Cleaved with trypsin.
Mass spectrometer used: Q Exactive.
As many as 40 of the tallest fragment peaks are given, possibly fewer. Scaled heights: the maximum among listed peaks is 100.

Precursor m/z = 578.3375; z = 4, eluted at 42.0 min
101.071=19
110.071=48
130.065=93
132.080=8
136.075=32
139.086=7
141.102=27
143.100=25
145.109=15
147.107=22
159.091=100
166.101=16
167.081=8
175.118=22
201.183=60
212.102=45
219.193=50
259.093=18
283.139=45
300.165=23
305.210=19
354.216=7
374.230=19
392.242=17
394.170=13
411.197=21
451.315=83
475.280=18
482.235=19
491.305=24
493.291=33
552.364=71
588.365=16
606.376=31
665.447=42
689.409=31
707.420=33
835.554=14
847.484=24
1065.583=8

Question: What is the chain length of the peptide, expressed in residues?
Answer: 16 residues.

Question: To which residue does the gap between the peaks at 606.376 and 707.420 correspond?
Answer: The peaks are 101.044 apart, matching threonine (T) with residue mass 101.048.

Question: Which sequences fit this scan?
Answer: [iTRAQ8plex]-STLTWTAANPQAVITK[iTRAQ8plex] (firm, 99%)

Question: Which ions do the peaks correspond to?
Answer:
m/z 101.071: immonium Q
m/z 159.091: immonium W
m/z 212.102: NP internal
m/z 283.139: ANP internal
m/z 305.210: cleaved tag
m/z 392.242: b1
m/z 411.197: ANPQ internal
m/z 451.315: y1
m/z 475.280: b2-H2O
m/z 493.291: b2
m/z 552.364: y2
m/z 588.365: b3-H2O
m/z 606.376: b3
m/z 665.447: y3
m/z 689.409: b4-H2O
m/z 707.420: b4
m/z 835.554: y5
m/z 1065.583: b7

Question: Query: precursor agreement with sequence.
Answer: Error in ppm: +0.2 (calculated m/z 578.3374).

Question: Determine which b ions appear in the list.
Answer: b1, b2, b3, b4 and b7.